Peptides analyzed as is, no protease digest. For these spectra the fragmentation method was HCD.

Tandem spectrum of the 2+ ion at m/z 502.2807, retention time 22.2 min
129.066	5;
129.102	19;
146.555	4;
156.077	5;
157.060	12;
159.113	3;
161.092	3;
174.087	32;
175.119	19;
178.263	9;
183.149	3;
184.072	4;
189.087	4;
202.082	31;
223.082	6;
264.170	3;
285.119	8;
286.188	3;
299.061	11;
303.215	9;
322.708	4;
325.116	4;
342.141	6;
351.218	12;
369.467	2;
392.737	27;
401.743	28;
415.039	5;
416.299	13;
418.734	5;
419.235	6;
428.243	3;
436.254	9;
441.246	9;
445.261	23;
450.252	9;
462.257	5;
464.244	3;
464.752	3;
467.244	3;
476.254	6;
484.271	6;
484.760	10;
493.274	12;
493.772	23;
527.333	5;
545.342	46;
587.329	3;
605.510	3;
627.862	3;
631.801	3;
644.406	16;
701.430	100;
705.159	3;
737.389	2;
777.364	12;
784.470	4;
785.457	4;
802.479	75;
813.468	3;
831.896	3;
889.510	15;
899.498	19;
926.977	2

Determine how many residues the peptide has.
It contains 9 residues.

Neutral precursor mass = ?
Using (m/z − 1.00728) × 2, the mass is 1002.547 Da.

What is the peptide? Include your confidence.
1. NSTGVEIKR: 0.99

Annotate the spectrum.
175.119 y1 +R, 303.215 y2 +K, 416.299 y3 +I, 545.342 y4 +E, 644.406 y5 +V, 322.708 y5²⁺, 701.430 y6 +G, 351.218 y6²⁺, 802.479 y7 +T, 401.743 y7²⁺, 889.510 y8 +S, 445.261 y8²⁺, 202.082 b2 +NS, 286.188 y2-NH3, 527.333 y4-H2O, 264.170 y4-H2O²⁺, 784.470 y7-H2O, 785.457 y7-NH3, 392.737 y7-H2O²⁺, 436.254 y8-H2O²⁺, 184.072 b2-H2O, 285.119 b3-H2O, 342.141 b4-H2O, 174.087 a2, 493.274 precursor-H2O²⁺, 493.772 precursor-NH3²⁺, 161.092 internal ST-CO, 189.087 internal ST

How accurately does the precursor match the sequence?
The calculated m/z is 502.2802, so the error is +1.0 ppm.